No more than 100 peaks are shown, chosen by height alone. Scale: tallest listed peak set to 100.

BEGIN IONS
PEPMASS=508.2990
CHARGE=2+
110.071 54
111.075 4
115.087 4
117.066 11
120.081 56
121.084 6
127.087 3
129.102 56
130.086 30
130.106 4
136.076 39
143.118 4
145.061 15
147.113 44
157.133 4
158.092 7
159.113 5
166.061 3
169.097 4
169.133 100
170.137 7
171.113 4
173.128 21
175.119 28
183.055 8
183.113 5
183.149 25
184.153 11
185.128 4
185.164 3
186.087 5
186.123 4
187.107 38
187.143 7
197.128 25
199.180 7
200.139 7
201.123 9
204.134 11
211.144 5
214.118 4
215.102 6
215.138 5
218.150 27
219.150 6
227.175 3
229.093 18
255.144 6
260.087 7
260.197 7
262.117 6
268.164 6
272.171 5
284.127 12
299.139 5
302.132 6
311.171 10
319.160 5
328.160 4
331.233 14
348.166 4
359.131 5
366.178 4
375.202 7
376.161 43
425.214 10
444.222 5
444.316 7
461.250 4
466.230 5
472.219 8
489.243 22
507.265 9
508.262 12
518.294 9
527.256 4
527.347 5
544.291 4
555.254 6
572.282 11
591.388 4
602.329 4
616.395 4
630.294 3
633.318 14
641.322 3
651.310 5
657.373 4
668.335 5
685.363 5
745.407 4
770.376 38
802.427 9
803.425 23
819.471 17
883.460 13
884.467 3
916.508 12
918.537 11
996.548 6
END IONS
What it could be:
1. PVNNFLIAK 99%
Chemical formula: C48H78N12O12
Calculated monoisotopic mass: 1014.5862 Da
Bonds covered: 8 of 8
Measured neutral mass: 1014.583 Da
Fragment annotation: 120.081 (immonium F) | 121.084 (immonium F isotope) | 129.102 (y1-H2O+) | 130.086 (y1-NH3+) | 130.106 (y1-H2O+ isotope) | 147.113 (y1+) | 169.133 (a2+) | 170.137 (a2+ isotope) | 197.128 (b2+) | 200.139 (y2-H2O+) | 201.123 (y2-NH3+) | 218.150 (y2+) | 311.171 (b3+) | 328.160 (internal-VNN) | 331.233 (y3+) | 375.202 (internal-NFL) | 376.161 (internal-NNF) | 425.214 (b4+) | 444.316 (y4+) | 489.243 (internal-NNFL) | 544.291 (a5+) | 555.254 (b5-NH3+) | 572.282 (b5+) | 591.388 (y5+) | 657.373 (a6+) | 668.335 (b6-NH3+) | 685.363 (b6+) | 819.471 (y7+) | 918.537 (y8+)

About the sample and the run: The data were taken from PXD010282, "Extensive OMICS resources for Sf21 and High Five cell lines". The study's record names Spodoptera frugiperda and Trichoplusia ni. Sample conditions: strain: Sf21; material: cells; extract: tryptic peptides, high pH reversed-phase prefractionated; method: MaxQuant Andromeda peak list, HCD FTMS. Enzyme: trypsin. Peaks come from MaxQuant's processed lists, in which most multiply charged fragments are given as 1+.